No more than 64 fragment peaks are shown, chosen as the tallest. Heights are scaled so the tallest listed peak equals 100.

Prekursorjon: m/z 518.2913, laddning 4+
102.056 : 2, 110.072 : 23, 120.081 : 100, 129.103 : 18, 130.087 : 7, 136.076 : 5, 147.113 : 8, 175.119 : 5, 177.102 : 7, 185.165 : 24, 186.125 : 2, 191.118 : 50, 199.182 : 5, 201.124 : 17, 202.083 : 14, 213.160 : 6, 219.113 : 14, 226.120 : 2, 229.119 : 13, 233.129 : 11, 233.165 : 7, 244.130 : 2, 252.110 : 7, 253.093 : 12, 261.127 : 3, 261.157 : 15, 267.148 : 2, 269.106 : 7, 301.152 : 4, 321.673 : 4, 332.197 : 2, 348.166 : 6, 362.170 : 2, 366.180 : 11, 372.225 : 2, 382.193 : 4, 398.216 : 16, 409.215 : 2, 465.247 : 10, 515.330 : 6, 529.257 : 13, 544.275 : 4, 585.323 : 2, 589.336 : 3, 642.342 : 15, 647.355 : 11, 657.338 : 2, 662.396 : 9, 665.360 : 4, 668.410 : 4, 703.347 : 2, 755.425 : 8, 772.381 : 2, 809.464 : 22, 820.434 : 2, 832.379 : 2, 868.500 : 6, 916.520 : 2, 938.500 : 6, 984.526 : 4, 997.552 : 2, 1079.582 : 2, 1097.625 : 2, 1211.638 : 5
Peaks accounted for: 147.113 = y1 +K | 261.157 = y2 +N | 398.216 = y3 +H | 529.257 = y4 +M | 642.342 = y5 +L | 321.673 = y5++ | 755.425 = y6 +L | 868.500 = y7 +L | 997.552 = y8 +E | 1211.638 = y10 +DV | 219.113 = b2 +AF | 332.197 = b3 +L | 129.103 = y1-H2O | 130.087 = y1-NH3 | 244.130 = y2-NH3 | 1079.582 = y9-NH3 | 191.118 = a2 | 185.165 = internal LV-CO | 201.124 = internal VE-CO | 202.083 = internal SN | 213.160 = internal LV | 229.119 = internal VE | 252.110 = internal HN | 269.106 = internal MH | 301.152 = internal VSN | 382.193 = internal LMH | 102.056 = imm E | 110.072 = imm H | 120.081 = imm F
Candidate: AFLVSNVKDVELLLMHNK
Reliability: high
Modifications: none | Molecular formula: C94H156N24O26S | Theoretical neutral mass: 2069.1343 Da | Error: +0.8 ppm | Share of listed intensity explained: 69% | Bonds covered: 11 of 17 | Protein: Large ribosomal subunit protein eL32 (crp-63, Q7RXY1) | Precursor neutral mass: 2069.136 Da

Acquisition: This sample is of Neurospora crassa origin. Experimental condition: strain: FGSC 2489; genotype: wild type; medium: Vogel's salts, pre-grown on 2% sucrose; treatment: D-xylose; dose: 2 mM; time: 2 minute. Protease for the digest: trypsin. Instrument = Q Exactive.